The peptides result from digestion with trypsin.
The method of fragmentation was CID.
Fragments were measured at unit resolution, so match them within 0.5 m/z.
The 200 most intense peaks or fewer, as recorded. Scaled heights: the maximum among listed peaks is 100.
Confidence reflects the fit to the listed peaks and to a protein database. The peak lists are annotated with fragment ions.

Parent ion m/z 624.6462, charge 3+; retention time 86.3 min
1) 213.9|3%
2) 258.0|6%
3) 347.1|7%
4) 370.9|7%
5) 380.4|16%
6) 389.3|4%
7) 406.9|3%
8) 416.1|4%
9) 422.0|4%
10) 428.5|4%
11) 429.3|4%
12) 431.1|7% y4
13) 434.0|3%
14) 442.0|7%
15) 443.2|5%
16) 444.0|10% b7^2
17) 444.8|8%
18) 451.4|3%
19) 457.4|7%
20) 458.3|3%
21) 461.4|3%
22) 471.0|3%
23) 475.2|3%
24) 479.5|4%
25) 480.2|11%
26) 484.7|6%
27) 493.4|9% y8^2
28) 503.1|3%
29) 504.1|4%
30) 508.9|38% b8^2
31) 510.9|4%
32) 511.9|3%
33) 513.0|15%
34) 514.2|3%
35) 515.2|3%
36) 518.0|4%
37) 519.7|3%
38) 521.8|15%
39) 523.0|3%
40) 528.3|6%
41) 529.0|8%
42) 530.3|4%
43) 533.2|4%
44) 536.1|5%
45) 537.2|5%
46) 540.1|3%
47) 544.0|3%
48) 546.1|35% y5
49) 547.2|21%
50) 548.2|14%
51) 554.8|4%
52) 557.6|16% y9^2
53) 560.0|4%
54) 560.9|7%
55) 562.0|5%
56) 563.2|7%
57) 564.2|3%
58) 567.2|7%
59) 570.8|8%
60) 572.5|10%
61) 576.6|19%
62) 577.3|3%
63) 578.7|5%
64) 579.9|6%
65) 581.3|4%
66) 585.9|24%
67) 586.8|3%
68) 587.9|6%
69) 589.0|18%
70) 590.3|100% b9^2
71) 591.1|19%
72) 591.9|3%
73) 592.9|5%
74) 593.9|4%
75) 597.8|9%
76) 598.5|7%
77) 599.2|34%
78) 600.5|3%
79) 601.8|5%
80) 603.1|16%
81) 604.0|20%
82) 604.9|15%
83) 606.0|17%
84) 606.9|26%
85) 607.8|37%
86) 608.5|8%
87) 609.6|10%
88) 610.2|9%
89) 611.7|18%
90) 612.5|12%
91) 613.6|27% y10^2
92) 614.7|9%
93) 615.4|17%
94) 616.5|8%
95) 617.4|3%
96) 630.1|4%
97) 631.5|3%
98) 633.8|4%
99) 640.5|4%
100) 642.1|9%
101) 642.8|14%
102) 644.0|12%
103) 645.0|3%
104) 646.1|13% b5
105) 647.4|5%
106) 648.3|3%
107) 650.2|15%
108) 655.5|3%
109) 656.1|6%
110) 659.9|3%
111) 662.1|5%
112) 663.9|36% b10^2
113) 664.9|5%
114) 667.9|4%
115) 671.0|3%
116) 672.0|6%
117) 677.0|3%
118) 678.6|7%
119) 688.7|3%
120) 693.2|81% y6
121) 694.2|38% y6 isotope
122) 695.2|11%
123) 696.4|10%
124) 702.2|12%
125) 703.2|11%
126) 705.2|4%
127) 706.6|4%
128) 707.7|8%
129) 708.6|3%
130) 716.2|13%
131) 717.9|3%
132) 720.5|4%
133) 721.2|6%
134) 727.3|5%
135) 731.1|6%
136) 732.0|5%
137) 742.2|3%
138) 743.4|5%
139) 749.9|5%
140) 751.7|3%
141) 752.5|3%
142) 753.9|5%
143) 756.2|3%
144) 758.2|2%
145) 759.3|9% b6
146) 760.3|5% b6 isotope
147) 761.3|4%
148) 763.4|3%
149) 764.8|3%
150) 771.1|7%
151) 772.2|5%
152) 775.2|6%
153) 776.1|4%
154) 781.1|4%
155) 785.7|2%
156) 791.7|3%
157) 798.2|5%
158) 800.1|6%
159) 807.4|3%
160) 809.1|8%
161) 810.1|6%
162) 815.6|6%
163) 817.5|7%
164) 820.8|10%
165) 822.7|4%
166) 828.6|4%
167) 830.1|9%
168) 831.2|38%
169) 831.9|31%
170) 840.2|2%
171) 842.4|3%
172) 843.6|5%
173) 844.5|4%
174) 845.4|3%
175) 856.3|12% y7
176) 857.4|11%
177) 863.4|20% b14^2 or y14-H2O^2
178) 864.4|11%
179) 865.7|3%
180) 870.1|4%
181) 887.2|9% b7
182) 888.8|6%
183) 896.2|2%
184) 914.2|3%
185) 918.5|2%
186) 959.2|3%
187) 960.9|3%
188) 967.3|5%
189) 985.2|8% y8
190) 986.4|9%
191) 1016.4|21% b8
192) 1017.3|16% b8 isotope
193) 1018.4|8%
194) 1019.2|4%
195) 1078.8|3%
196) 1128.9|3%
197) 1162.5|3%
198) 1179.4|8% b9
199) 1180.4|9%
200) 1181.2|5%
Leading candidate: (cam)-ALEQFLQEYFDGNLK [45%] or ALEQFLQE(cam)YFDGNLK [15%] or ALE(cam)QFLQEYFDGNLK [10%]
Too few site-determining ions to place the modification firmly.
Measured neutral mass: 1870.917 Da